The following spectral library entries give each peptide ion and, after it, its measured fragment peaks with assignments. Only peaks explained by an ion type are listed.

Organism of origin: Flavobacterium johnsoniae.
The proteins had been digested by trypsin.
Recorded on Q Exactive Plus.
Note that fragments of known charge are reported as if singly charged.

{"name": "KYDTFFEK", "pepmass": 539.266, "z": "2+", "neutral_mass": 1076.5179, "peakList": [[84.045, 8, "E-H2O immonium"], [84.081, 100, "K-NH3 immonium"], [101.107, 5, "a1"], [102.055, 9, "E immonium"], [120.081, 27, "F immonium"], [129.102, 70, "y1-H2O"], [130.086, 15, "y1-NH3"], [136.076, 23, "Y immonium"], [147.113, 23, "y1"], [258.144, 7, "y2-H2O"], [276.155, 6, "y2"], [380.147, 3, "internal-YDT"], [423.223, 6, "y3"], [570.292, 3, "y4"], [671.333, 9, "y5"], [786.365, 21, "y6"], [949.429, 33, "y7"], [1077.521, 28, "prec"]]}
Confidence: secure, 99%

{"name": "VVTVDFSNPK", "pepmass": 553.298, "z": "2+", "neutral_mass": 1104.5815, "peakList": [[84.081, 12, "K-NH3 immonium"], [87.056, 8, "N immonium"], [88.040, 3, "D immonium"], [120.081, 12, "F immonium"], [129.102, 24, "y1-H2O"], [130.086, 7, "y1-NH3"], [147.113, 9, "y1"], [171.149, 100, "a2"], [173.128, 27, "internal-VT-CO"], [183.113, 2, "internal-VT-H2O"], [199.144, 40, "b2"], [201.123, 18, "internal-VT"], [207.113, 5, "internal-FS-CO"], [226.154, 5, "y2-H2O"], [235.107, 3, "internal-FS"], [244.166, 28, "y2"], [263.104, 3, "internal-DF"], [282.180, 10, "b3-H2O"], [300.192, 7, "b3"], [316.152, 8, "internal-TVD"], [341.184, 4, "y3-NH3"], [358.208, 8, "y3"], [445.241, 8, "y4"], [463.221, 2, "internal-TVDF"], [592.310, 24, "y5"], [707.335, 65, "y6"], [806.405, 22, "y7"], [907.451, 97, "y8"], [988.509, 4, "y9-H2O"], [1006.522, 4, "y9"]]}
Confidence: secure, 99%